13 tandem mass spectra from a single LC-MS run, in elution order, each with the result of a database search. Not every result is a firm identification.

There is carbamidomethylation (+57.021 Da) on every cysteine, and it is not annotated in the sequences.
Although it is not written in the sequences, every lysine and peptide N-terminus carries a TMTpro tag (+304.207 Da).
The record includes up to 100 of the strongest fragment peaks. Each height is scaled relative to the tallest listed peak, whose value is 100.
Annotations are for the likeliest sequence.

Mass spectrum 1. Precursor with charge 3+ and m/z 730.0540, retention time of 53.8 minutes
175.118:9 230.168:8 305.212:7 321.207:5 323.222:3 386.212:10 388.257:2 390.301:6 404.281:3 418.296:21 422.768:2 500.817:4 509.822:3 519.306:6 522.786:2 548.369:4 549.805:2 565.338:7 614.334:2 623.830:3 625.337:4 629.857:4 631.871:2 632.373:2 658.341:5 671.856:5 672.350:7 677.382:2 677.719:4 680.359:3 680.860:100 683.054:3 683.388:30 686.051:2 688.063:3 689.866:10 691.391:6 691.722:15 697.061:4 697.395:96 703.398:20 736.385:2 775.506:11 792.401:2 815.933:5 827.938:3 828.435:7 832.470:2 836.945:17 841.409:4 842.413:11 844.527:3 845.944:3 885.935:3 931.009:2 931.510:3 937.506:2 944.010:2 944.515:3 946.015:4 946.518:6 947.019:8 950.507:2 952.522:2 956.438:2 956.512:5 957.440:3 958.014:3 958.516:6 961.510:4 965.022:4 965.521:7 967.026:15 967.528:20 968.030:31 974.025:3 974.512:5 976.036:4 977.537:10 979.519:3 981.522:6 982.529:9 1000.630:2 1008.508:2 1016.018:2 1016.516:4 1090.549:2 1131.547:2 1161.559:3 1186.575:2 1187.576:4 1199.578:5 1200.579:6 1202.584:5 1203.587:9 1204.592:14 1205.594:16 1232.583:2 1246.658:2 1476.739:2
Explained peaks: y1 175.118 | y4 775.506 | y4^2 388.257 | y6^2 549.805 | y12^2 885.935 | b1 418.296 | b5 832.470 | b6 961.510 | b7 1090.549 | b8 1246.658 | b8^2 623.830 | y5-H3PO4 844.527 | y5-H3PO4^2 422.768 | y6-H3PO4 1000.630 | y6-H3PO4^2 500.817 | y7-H3PO4^2 565.338 | y8-H3PO4^2 629.857 | y12-H3PO4^2 836.945 | b9-H3PO4^2 658.341 | a1 390.301 | precursor-H3PO4^3 697.395 | tag ion 305.212
Suggested sequence: LPTSEEERS(+79.97)PAKR
ID confidence: 99%
Other contenders: none in contention

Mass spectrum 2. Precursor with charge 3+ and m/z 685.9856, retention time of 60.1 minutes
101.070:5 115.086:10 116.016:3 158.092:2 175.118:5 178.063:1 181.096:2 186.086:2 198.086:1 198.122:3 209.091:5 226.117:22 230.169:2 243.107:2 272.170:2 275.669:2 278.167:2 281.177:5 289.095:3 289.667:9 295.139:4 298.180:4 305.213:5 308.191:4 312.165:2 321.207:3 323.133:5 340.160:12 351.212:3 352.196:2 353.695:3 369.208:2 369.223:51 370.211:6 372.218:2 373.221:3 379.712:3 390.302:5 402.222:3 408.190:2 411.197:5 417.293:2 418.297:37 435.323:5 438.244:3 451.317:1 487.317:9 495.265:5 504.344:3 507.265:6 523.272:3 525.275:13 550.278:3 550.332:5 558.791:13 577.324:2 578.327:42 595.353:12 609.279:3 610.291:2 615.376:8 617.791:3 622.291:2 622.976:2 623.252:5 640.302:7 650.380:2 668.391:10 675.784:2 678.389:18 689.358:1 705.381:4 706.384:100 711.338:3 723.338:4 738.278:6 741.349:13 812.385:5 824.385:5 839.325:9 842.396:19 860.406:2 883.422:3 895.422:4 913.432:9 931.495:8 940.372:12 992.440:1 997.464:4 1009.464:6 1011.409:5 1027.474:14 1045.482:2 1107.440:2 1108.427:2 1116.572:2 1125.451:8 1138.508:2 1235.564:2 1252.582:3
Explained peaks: y1 175.118 | y2 272.170 | y3 369.223 | y5 623.252 | y6 738.278 | y7 839.325 | y8 940.372 | y9 1011.409 | y10 1125.451 | y12^2 675.784 | b1 418.297 | b2 578.327 | b3 706.384 | b5 931.495 | b7 1116.572 | y1-NH3 158.092 | y3-H2O 351.212 | y3-NH3 352.196 | y4-H3PO4 438.244 | y5-H3PO4 525.275 | y6-H3PO4 640.302 | y7-H3PO4 741.349 | y8-H3PO4 842.396 | y9-H3PO4 913.432 | y10-H3PO4 1027.474 | y10-H2O 1107.440 | y10-NH3 1108.427 | y12-H3PO4 1252.582 | b3-NH3 689.358 | a1 390.302 | a2 550.332 | a3 678.389 | int NA 186.086 | int QP-CO 198.122 | int QP 226.117 | int QN 243.107 | int CQ 289.095 | int PQN 340.160 | int PQNA 411.197 | imm Q 101.070 | tag ion 305.213
Suggested sequence: LCQPQNATTDSS(+79.97)PPR
ID confidence: 95%
Other contenders: none in contention

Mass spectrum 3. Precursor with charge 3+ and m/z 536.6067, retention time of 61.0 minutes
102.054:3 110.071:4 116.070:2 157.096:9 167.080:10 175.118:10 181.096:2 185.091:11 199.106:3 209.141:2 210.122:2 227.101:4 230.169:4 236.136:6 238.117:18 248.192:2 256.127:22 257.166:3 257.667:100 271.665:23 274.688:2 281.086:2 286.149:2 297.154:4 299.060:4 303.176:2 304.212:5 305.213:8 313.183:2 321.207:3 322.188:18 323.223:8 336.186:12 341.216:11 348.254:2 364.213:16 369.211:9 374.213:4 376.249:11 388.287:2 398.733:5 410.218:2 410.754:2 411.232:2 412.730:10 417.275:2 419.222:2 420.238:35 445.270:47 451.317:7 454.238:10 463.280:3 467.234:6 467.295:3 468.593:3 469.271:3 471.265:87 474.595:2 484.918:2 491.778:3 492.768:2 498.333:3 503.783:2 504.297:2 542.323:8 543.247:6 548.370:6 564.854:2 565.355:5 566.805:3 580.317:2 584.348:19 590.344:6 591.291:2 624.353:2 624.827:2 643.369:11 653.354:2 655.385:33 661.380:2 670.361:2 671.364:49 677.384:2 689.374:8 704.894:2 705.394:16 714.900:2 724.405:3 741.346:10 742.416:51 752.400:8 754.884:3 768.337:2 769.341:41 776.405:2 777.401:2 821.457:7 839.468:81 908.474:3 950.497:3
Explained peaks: y1 175.118 | y2 303.176 | y3 374.213 | y4 471.265 | y4^2 236.136 | y5 584.348 | y6 655.385 | y7 742.416 | y8 839.468 | y8^2 420.238 | b1 376.249 | b2 543.247 | b4 769.341 | y2-NH3 286.149 | y4-NH3 454.238 | y7-H2O 724.405 | y8-H2O 821.457 | y8-H2O^2 411.232 | y9-H2O 950.497 | b2-H3PO4 445.270 | b3-H3PO4 542.323 | b4-H3PO4 671.364 | a1 348.254 | a4 741.346 | int PS-CO 157.096 | int PS-H2O 167.080 | int PS 185.091 | int PE-CO 199.106 | int PE 227.101 | int PSA-H2O 238.117 | int PSA 256.127 | int PAQ 297.154 | int PSAL 369.211 | imm E 102.054 | tag ion 305.213
Suggested sequence: AS(+79.97)PEPSALPAQR
ID confidence: 99%
Other contenders: none in contention

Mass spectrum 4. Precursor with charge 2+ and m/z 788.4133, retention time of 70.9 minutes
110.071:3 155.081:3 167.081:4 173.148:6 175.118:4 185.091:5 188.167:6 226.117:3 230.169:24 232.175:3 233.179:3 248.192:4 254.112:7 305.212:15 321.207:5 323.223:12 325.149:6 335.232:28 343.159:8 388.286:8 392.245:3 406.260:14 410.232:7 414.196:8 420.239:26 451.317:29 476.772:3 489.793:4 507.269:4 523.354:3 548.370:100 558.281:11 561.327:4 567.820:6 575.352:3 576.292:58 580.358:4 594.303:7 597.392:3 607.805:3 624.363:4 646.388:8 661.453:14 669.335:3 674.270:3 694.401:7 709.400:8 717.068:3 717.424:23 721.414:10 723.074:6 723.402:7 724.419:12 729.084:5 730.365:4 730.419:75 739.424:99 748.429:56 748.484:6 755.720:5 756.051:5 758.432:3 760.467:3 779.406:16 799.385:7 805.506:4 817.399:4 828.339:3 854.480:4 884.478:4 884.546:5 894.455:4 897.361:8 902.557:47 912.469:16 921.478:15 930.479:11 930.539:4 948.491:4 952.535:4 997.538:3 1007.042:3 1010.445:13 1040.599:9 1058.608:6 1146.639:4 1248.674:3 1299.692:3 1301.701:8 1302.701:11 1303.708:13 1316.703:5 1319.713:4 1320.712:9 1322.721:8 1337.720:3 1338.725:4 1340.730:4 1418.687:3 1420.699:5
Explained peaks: y1 451.317 | y2 548.370 | y3 661.453 | y4 748.484 | y5 805.506 | y6 902.557 | b1 420.239 | b2 507.269 | b3 674.270 | b5 828.339 | y6-H2O 884.546 | y8-H3PO4 1058.608 | b3-H3PO4 576.292 | b5-H3PO4 730.365 | b6-H3PO4 817.399 | b6-H2O 897.361 | b7-H3PO4 930.479 | b7-H2O 1010.445 | a1 392.245 | precursor-H3PO4^2 739.424 | precursor-H2O^2 779.406 | int PG 155.081 | tag ion 305.212
Suggested sequence: DSS(+79.97)PGSLPK
ID confidence: 99%
Other contenders: none in contention

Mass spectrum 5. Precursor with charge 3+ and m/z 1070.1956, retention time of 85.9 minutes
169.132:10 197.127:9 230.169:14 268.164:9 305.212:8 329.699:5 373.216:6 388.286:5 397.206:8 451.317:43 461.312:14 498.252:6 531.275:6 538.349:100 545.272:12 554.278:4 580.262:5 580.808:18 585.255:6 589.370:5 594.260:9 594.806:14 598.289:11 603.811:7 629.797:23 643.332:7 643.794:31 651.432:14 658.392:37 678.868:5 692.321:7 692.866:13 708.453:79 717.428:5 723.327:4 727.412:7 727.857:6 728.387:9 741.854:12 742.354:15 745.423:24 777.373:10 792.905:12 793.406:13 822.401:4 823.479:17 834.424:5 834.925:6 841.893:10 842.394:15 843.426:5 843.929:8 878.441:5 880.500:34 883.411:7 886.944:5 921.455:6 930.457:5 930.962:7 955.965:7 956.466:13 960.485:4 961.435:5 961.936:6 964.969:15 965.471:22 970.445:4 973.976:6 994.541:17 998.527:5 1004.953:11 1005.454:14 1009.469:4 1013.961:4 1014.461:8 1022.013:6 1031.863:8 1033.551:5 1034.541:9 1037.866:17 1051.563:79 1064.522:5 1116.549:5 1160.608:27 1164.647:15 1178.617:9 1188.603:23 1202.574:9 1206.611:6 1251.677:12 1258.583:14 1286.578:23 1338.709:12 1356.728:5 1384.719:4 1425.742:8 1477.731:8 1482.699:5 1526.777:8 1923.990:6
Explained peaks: y1 451.317 | y2 538.349 | y3 651.432 | y4 708.453 | y5 823.479 | y6 880.500 | y7 994.541 | y8 1051.563 | y9 1164.647 | y10 1251.677 | y11 1338.709 | y12 1425.742 | y13 1526.777 | b1 461.312 | b2 589.370 | b7^2 594.260 | b8 1286.578 | b8^2 643.794 | b9^2 692.321 | b10 1482.699 | b10^2 741.854 | b11^2 777.373 | b12^2 841.893 | y8-H2O 1033.551 | y8-NH3 1034.541 | b3-H3PO4 658.392 | b3-H3PO4^2 329.699 | b4-H3PO4 745.423 | b4-H3PO4^2 373.216 | b6-H2O 1009.469 | b7-H3PO4^2 545.272 | b7-H2O^2 585.255 | b8-H3PO4 1188.603 | b8-H3PO4^2 594.806 | b9-H3PO4^2 643.332 | b10-H3PO4 1384.719 | b10-H3PO4^2 692.866 | b12-H3PO4^2 792.905 | b13-H3PO4^2 843.426 | b13-H2O^2 883.411 | b14-H3PO4^2 886.944 | b15-H3PO4^2 930.457 | b15-H2O^2 970.445 | b16-H3PO4^2 973.976 | b16-H2O^2 1013.961 | a8 1258.583 | precursor-NH3^3 1064.522 | int VP-CO 169.132 | int VP 197.127 | int PVA 268.164 | int PVAE 397.206 | int PVAET 498.252 | tag ion 305.212 | b10^2 iso1 742.354 | b12-H3PO4^2 iso1 793.406 | b12^2 iso1 842.394 | b13-H3PO4^2 iso1 843.929 | b15-H3PO4^2 iso1 930.962 | b16-H2O^2 iso1 1014.461
Suggested sequence: RQS(+79.97)SPSCVPVAETSSSIGNGDGISK
ID confidence: 75%
Other contenders: RQSS(+79.97)PSCVPVAETSSSIGNGDGISK [20%]

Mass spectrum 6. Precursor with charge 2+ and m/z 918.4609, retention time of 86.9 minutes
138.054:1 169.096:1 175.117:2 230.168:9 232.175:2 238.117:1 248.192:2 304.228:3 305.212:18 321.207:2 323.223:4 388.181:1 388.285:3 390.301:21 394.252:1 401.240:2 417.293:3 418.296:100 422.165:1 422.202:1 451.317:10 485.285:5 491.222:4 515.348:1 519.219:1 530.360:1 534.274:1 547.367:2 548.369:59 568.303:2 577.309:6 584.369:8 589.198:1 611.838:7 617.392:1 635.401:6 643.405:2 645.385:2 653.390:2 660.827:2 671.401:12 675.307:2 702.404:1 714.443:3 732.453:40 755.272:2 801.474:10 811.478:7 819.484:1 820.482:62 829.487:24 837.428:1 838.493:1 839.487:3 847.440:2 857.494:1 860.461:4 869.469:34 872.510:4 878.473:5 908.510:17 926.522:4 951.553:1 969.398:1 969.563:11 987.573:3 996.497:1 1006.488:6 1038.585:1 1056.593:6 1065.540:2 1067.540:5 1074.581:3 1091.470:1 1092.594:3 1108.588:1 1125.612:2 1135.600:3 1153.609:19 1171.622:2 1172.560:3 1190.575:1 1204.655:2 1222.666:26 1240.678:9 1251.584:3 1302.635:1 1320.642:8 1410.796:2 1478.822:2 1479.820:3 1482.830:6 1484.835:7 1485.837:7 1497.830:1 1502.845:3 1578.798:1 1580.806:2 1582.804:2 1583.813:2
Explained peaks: y1 451.317 | y2 548.369 | y3 635.401 | y4 732.453 | y7 1067.540 | y7^2 534.274 | b1 418.296 | b2 515.348 | y2-H2O 530.360 | y3-H2O 617.392 | y4-H2O 714.443 | y5-H3PO4 801.474 | y5-H3PO4^2 401.240 | y6-H3PO4 872.510 | y7-H3PO4 969.563 | y7-H3PO4^2 485.285 | y8-H3PO4 1056.593 | y10-H3PO4 1320.642 | y10-H3PO4^2 660.827 | b3-H3PO4 584.369 | b4-H3PO4 671.401 | b6-H3PO4 839.487 | b7-H3PO4 1006.488 | b9-H3PO4 1190.575 | a1 390.301 | precursor-H3PO4^2 869.469 | int PA 169.096 | tag ion 305.212
Suggested sequence: LPS(+79.97)SPAS(+79.97)PSPK
ID confidence: 95%
Other contenders: LPSS(+79.97)PAS(+79.97)PSPK [5%]

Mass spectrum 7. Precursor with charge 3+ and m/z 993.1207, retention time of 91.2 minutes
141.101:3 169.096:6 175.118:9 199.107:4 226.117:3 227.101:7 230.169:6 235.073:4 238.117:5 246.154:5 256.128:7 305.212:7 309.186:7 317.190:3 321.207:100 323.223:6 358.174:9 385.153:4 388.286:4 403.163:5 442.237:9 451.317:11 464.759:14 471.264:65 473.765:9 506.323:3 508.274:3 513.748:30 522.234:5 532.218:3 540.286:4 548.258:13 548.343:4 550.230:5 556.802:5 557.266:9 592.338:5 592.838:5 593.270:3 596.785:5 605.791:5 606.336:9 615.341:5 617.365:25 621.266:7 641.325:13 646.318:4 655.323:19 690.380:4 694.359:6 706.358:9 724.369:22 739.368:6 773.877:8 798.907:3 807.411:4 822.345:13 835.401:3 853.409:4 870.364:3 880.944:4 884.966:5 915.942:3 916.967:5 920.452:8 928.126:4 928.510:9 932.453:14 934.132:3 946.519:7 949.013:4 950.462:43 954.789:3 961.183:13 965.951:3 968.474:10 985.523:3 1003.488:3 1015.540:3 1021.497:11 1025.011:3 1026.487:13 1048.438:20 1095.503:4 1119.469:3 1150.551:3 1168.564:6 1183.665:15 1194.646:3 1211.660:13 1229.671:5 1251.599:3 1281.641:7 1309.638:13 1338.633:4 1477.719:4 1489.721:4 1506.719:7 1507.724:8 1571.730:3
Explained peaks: y1 175.118 | y2 246.154 | y3 317.190 | y5 471.264 | y8 822.345 | y10 1048.438 | y11 1119.469 | b2 548.343 | b3^2 358.174 | b6 1026.487 | b6^2 513.748 | b7^2 557.266 | b8^2 605.791 | b9 1309.638 | b9^2 655.323 | b11 1477.719 | b11^2 739.368 | y6-H3PO4 540.286 | y8-H3PO4 724.369 | y8-NH3^2 403.163 | y9-H3PO4 853.409 | y10-H3PO4 950.462 | y11-H3PO4 1021.497 | y12-H3PO4 1168.564 | y17-H3PO4^2 835.401 | b3-H3PO4 617.365 | b3-H3PO4^2 309.186 | b6-H3PO4 928.510 | b6-H3PO4^2 464.759 | b7-H3PO4 1015.540 | b7-H2O 1095.503 | b7-H3PO4^2 508.274 | b7-H2O^2 548.258 | b8-H3PO4^2 556.802 | b8-H2O^2 596.785 | b9-H3PO4 1211.660 | b9-H3PO4^2 606.336 | b9-H2O^2 646.318 | b11-H3PO4^2 690.380 | b12-H2O^2 773.877 | b13-H3PO4^2 807.411 | b14-H3PO4^2 880.944 | a9 1281.641 | int PA-CO 141.101 | int PA 169.096 | int PE-CO 199.107 | int PGA 226.117 | int PE 227.101 | int SM(+15.99) 235.073 | int PAS-H2O 238.117 | int PAS 256.128 | int PASM(+15.99)F 550.230 | int PASM(+15.99)FA 621.266 | tag ion 305.212
Suggested sequence: SRS(+79.97)PVDSPVPASM(+15.99)FAPEPSS(+79.97)PGAAR
ID confidence: 95%
Other contenders: none in contention

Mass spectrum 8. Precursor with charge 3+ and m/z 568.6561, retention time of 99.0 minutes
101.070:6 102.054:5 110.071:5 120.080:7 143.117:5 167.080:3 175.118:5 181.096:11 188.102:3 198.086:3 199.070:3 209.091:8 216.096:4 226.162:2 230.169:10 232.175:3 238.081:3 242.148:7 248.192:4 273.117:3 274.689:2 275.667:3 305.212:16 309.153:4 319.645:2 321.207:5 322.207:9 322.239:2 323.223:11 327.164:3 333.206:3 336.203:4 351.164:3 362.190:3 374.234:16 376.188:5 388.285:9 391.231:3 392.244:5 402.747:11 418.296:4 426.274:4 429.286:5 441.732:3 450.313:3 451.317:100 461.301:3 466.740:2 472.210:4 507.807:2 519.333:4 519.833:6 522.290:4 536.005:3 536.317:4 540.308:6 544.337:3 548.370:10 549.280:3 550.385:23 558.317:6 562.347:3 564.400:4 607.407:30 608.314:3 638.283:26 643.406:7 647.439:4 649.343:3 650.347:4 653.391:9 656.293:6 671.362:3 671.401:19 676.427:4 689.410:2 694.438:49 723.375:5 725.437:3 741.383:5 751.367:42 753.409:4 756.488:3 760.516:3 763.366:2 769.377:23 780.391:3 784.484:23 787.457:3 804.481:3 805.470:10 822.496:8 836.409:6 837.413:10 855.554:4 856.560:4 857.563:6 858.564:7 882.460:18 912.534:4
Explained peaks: y1 451.317 | y1^2 226.162 | y2 550.385 | y3 607.407 | y4 694.438 | y5 822.496 | b1 472.210 | b3 656.293 | b4 769.377 | b5 882.460 | y4-H2O 676.427 | y5-H2O 804.481 | y5-NH3 805.470 | y5-H2O^2 402.747 | b3-H3PO4 558.317 | b3-H2O 638.283 | b4-H3PO4 671.401 | b4-H2O 751.367 | b5-H3PO4 784.484 | b6-H3PO4 912.534 | a4 741.383 | int QS-CO 188.102 | int QS-H2O 198.086 | int QS 216.096 | int LQ 242.148 | int QSG 273.117 | imm Q 101.070 | tag ion 305.212
Suggested sequence: S(+79.97)PSLLQSGVK
ID confidence: 99%
Other contenders: none in contention

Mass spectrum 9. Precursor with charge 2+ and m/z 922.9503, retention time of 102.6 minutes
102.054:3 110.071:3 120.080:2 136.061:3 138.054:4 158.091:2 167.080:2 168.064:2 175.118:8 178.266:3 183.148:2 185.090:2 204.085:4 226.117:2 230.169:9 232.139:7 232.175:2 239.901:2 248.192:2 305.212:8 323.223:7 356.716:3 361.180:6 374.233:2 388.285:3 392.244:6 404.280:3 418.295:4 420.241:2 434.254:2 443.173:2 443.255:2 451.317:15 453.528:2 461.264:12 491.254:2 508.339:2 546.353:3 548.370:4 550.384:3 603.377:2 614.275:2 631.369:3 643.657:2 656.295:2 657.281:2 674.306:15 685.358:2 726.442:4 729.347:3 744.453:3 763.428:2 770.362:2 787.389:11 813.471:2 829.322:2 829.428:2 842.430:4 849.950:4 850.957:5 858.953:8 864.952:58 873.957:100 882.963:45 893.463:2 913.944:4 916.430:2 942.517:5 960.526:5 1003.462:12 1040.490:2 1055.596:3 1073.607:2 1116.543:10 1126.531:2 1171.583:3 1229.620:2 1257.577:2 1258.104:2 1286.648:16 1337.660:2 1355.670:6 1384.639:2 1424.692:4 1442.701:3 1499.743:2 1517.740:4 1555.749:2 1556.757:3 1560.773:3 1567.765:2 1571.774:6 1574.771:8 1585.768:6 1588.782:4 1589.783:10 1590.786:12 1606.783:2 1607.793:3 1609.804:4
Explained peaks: y1 175.118 | y2 232.139 | y3 361.180 | y6 674.306 | y7 787.389 | y8 916.430 | y9 1003.462 | y10 1116.543 | y11 1229.620 | y12 1286.648 | b1 392.244 | b4 729.347 | b5 842.430 | b8 1171.583 | b10 1355.670 | y1-NH3 158.091 | y6-H2O 656.295 | y6-NH3 657.281 | y7-NH3 770.362 | b2-H3PO4 461.264 | b4-H3PO4 631.369 | b5-H3PO4 744.453 | b7-H3PO4 960.526 | b7-H2O 1040.490 | b8-H3PO4 1073.607 | b10-H2O 1337.660 | precursor-H3PO4^2 873.957 | precursor-H2O^2 913.944 | int PS-H2O 167.080 | int PS 185.090 | int PSEE 443.173 | imm E 102.054 | tag ion 305.212
Suggested sequence: SS(+79.97)GLISELPSEEGR
ID confidence: 95%
Other contenders: none in contention

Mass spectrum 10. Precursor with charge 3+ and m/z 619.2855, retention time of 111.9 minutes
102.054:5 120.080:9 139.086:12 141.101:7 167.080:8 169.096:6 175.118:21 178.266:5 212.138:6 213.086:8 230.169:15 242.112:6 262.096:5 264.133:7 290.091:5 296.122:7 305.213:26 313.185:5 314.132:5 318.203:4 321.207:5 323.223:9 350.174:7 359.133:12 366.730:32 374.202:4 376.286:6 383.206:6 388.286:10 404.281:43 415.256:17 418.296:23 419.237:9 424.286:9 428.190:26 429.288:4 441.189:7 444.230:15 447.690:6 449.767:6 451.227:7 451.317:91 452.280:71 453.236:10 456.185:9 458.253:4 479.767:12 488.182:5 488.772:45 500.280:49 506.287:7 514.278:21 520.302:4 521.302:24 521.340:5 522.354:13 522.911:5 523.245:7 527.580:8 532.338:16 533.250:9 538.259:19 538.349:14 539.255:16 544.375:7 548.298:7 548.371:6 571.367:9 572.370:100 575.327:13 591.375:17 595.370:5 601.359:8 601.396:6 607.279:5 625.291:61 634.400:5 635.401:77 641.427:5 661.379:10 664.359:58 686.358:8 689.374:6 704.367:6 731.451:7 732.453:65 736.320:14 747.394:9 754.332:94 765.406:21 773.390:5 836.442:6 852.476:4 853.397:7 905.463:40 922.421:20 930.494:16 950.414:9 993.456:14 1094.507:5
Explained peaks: y1 175.118 | y3 451.227 | y4 538.259 | y5 625.291 | y6 754.332 | y7 853.397 | b1 452.280 | b3 664.359 | b4 765.406 | b5 836.442 | y5-H2O 607.279 | y6-H2O 736.320 | y8-H3PO4 922.421 | y9-H3PO4 993.456 | y10-H3PO4 1094.507 | b4-H2O 747.394 | b6-H3PO4 905.463 | a1 424.286 | a2 521.340 | int PDT-H2O 296.122 | int PDT 314.132 | imm E 102.054 | imm F 120.080 | tag ion 305.213
Suggested sequence: FPDTAS(+79.97)VQ(+0.98)SSFER
ID confidence: 90%
Other contenders: none in contention

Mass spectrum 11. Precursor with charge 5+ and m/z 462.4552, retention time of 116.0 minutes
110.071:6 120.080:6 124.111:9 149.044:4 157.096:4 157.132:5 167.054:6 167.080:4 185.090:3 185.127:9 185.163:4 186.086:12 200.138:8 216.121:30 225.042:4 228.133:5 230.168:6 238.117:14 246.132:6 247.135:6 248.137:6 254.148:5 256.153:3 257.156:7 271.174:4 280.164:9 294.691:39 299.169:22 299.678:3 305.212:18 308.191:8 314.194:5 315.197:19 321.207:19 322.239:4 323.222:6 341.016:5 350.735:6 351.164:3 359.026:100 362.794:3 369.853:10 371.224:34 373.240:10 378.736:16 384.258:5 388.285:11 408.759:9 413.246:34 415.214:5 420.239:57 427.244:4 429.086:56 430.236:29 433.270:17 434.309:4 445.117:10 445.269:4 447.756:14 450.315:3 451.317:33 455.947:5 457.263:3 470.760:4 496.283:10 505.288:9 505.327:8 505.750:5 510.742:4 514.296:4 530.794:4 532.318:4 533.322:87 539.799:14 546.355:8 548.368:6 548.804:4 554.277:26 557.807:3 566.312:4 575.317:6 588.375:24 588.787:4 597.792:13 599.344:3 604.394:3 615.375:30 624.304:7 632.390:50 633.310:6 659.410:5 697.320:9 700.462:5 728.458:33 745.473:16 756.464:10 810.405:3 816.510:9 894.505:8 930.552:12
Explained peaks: y1 451.317 | y2 588.375 | y2^2 294.691 | y3 659.410 | y4 756.464 | y4^2 378.736 | y6^2 505.750 | y7^2 554.277 | y7^3 369.853 | y8^2 597.792 | y9^2 633.310 | b1 420.239 | b2 533.322 | b3 632.390 | b4 745.473 | b5 816.510 | b6 930.552 | y5-H3PO4^2 413.246 | y7-H3PO4^2 505.288 | y8-H3PO4^2 548.804 | y8-H2O^2 588.787 | y9-H2O^2 624.304 | a2 505.327 | a3 604.394 | int LAN 299.169 | imm H 110.071 | tag ion 305.212
Suggested sequence: DLVLANLASPSS(+79.97)PAHK
ID confidence: 95%
Other contenders: none in contention

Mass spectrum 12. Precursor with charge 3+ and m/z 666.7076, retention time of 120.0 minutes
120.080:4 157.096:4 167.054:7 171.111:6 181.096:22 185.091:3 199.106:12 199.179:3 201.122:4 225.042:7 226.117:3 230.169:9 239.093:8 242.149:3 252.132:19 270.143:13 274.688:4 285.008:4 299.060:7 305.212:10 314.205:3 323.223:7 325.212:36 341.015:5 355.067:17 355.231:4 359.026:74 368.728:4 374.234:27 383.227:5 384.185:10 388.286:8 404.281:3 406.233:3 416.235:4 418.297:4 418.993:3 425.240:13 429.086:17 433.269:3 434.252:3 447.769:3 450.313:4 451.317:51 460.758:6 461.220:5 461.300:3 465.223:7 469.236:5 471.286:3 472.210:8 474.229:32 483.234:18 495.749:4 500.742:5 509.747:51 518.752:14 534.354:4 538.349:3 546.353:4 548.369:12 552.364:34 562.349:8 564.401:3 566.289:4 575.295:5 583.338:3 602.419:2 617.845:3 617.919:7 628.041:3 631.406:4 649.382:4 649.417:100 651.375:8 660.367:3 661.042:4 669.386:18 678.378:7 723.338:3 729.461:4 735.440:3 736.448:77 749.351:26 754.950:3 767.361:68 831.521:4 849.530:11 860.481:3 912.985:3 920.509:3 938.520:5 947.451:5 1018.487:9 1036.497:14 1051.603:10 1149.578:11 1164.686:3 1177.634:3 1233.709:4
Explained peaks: y1 451.317 | y2 552.364 | y3 649.417 | y3^2 325.212 | y4 736.448 | y4^2 368.728 | y5 849.530 | b1 472.210 | b4 767.361 | b7 1036.497 | b8 1149.578 | y2-H2O 534.354 | y3-H2O 631.406 | y5-H2O 831.521 | y12-H2O^2 754.950 | b2-H3PO4 471.286 | b4-H3PO4 669.386 | b4-H2O 749.351 | b6-H2O 947.451 | b7-H3PO4 938.520 | b7-H2O 1018.487 | b8-H3PO4 1051.603 | b9-H3PO4 1164.686 | int SP-CO 157.096 | int PT-CO 171.111 | int PT-H2O 181.096 | int SP 185.091 | int PT 199.106 | int LS 201.122 | int PTA-H2O 252.132 | int PTA 270.143 | int LLS 314.205 | int PTAL 383.227 | int PTALLS 583.338 | tag ion 305.212
Suggested sequence: S(+79.97)PPTPTALLSPTK
ID confidence: 98%
Other contenders: none in contention

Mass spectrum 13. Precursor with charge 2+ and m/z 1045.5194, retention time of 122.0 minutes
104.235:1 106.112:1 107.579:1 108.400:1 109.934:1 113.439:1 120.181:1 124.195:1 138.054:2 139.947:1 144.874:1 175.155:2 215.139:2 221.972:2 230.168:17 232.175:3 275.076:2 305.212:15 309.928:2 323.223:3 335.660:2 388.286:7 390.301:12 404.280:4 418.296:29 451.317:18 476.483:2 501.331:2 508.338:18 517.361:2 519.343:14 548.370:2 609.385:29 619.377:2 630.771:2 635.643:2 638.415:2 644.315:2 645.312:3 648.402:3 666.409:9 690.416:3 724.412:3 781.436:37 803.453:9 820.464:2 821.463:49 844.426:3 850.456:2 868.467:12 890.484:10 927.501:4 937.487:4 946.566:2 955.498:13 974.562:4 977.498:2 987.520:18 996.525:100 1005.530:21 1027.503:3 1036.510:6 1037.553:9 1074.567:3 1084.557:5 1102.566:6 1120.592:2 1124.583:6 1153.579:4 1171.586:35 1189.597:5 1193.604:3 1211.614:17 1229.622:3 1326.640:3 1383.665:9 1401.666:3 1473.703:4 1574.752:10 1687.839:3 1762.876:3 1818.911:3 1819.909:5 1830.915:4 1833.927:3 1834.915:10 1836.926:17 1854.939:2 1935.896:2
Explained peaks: y1 451.317 | y2 508.338 | b1 418.296 | b2 519.343 | b3 666.409 | b4 781.436 | b5 868.467 | b6 955.498 | b7 1102.566 | b8 1189.597 | b10 1401.666 | y5-H3PO4 803.453 | y6-H3PO4 890.484 | y7-H3PO4 1037.553 | y8-H3PO4 1124.583 | y9-H3PO4 1211.614 | y10-H3PO4 1326.640 | y11-H3PO4 1473.703 | y12-H3PO4 1574.752 | b2-H2O 501.331 | b3-H2O 648.402 | b5-H2O 850.456 | b6-H2O 937.487 | b7-H2O 1084.557 | b8-H2O 1171.586 | b10-H2O 1383.665 | a1 390.301 | a3 638.415 | a6 927.501 | a7 1074.567 | precursor-H3PO4^2 996.525 | precursor-H2O^2 1036.510 | tag ion 305.212
Suggested sequence: LTFDSSFSPN(+0.98)T(+79.97)GK
ID confidence: 90%
Other contenders: none in contention

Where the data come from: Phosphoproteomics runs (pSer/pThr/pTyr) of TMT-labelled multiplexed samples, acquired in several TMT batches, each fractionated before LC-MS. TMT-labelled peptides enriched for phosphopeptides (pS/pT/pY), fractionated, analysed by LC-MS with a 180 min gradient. Sample conditions: fraction: 6. Enzymatic digestion was performed using trypsin. Fragmentation type: HCD.